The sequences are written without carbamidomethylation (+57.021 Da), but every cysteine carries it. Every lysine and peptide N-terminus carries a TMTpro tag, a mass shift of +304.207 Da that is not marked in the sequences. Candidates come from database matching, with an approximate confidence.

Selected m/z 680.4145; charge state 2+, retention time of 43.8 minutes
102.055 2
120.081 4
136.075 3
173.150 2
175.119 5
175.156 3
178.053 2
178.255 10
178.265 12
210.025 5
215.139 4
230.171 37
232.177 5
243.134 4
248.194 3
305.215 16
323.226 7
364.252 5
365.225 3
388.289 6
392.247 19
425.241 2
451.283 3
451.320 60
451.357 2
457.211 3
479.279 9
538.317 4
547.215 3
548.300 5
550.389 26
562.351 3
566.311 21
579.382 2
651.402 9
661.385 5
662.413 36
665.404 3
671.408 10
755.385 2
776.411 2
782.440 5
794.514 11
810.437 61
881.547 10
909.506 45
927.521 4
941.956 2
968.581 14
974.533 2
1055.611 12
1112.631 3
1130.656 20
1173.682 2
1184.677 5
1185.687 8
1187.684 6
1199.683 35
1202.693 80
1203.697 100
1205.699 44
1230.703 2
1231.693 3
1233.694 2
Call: SSSLMVK
Match probability: 98%
Molecular formula: C47[13C]14H108N10[15N]4O17S; Mass error: +4.1 ppm; Intensity explained: 39%
Fragment ions:
305.215 whole tag
364.252 a1+
392.247 b1+
451.283 a2+
451.320 y1+
479.279 b2+
538.317 a3+
548.300 b3-H2O+
550.389 y2+
566.311 b3+
661.385 b4-H2O+
671.408 prec-H2O++
782.440 a5+
794.514 y4+
810.437 b5+
881.547 y5+
909.506 b6+
968.581 y6+

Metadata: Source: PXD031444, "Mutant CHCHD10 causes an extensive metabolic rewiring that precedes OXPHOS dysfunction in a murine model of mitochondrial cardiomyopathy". Organism(s): Mus musculus. Sample conditions: material: heart. Proteins were cut into peptides with trypsin. Data were collected with HCD fragmentation on Orbitrap Fusion Lumos.